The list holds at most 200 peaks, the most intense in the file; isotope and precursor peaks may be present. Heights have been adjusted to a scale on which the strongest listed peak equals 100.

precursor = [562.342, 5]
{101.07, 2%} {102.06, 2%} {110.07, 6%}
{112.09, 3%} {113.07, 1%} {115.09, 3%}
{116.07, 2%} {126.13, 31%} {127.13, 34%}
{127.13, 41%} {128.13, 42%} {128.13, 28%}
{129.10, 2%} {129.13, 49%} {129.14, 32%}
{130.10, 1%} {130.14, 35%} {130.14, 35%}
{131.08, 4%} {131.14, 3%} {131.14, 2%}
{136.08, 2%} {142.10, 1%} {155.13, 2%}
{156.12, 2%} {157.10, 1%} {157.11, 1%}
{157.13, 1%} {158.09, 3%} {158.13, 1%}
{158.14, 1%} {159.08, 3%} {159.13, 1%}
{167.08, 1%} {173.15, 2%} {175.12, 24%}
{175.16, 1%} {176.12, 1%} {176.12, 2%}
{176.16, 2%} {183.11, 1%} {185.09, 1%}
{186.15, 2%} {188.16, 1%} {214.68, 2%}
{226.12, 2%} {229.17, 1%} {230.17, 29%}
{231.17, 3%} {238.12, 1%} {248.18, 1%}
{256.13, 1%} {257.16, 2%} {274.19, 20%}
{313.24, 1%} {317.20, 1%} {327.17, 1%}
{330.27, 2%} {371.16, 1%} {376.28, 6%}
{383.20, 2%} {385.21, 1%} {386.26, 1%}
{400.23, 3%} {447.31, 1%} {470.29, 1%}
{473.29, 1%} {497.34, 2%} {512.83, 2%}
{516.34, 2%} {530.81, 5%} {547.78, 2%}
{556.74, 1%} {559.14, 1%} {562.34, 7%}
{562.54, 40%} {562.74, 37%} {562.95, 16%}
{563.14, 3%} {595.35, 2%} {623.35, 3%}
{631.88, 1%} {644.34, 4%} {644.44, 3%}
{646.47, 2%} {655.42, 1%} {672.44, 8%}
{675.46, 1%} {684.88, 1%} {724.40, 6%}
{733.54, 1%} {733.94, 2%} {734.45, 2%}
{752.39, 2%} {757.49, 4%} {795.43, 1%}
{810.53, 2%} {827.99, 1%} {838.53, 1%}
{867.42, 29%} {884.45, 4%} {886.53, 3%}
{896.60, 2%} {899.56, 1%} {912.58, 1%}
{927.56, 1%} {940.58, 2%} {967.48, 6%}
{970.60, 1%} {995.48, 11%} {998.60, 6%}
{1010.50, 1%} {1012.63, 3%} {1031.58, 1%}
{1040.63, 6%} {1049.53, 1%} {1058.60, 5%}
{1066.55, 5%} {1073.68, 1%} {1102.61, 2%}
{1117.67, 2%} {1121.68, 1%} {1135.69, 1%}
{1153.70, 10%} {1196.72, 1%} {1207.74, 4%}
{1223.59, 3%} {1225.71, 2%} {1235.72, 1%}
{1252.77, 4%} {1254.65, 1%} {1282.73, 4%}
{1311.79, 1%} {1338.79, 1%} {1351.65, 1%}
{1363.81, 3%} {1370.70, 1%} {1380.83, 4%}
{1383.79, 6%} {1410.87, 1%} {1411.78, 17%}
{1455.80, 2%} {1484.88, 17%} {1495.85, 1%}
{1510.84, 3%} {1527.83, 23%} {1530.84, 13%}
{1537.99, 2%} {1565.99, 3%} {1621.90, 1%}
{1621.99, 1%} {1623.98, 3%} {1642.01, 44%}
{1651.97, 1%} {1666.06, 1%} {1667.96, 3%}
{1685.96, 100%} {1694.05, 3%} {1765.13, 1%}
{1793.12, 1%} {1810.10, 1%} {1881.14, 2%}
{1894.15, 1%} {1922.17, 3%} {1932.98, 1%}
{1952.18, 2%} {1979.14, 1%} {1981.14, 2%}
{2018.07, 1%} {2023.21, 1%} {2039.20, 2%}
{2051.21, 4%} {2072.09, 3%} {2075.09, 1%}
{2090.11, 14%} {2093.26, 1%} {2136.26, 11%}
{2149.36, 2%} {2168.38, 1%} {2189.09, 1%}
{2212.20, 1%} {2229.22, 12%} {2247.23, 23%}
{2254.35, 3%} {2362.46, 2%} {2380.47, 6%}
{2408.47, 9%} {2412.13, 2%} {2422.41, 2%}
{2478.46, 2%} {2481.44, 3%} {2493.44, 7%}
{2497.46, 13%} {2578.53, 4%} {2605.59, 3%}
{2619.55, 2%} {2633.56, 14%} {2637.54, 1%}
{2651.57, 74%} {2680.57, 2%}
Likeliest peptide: SAK[TMT6plex]RPSAAPIK[TMT6plex]QVEEK[TMT6plex]PQR (confidence 0.90)
Mods: a TMT 6/10/11-plex tag on K3, a TMT 6/10/11-plex tag on K11 and a TMT 6/10/11-plex tag on K16
Elemental formula: C115[13C]12H218N33[15N]3O34
Calculated monoisotopic mass: 2806.6750 Da
Protein match: Cytoskeleton-associated protein 5 (CKAP5, Q14008)
Protein positions: 1423-1441
Stretches of unproven order: S1-A2, P9-K11, P17-Q18
Ion assignments:
101.07 → imm(Q)
102.06 → imm(E)
112.09 → imm(R-NH3)
126.13 → tag reporter
127.13 → tag reporter
127.13 → tag reporter
128.13 → tag reporter
128.13 → tag reporter
129.13 → tag reporter
129.14 → tag reporter
130.14 → tag reporter
130.14 → tag reporter
131.14 → tag reporter
131.14 → tag reporter
157.11 → y1-H2O
158.09 → y1-NH3
159.08 → b2
175.12 → y1
176.12 → y1+i
230.17 → cleaved tag
231.17 → cleaved tag+i
383.20 → y3-NH3
400.23 → y3
516.34 → b3
562.34 → p⁵⁺
644.44 → a4
655.42 → b4-NH3
672.44 → b4
757.49 → y4
886.53 → y5
899.56 → a7
927.56 → b7
970.60 → a8
998.60 → b8
1537.99 → a11
1565.99 → b11
1666.06 → a12
1694.05 → b12
1765.13 → a13
1793.12 → b13
1810.10 → y11
1881.14 → y12
1922.17 → b14
1952.18 → y13
2023.21 → a15
2039.20 → y14
2051.21 → b15
2136.26 → y15
2380.47 → a16
2408.47 → b16

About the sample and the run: The sample derives from Homo sapiens. Peptides were produced with trypsin as the protease. Analysis was carried out on Q Exactive HF-X. The peak lists were processed by MaxQuant, which moves fragments of known charge to their 1+ m/z.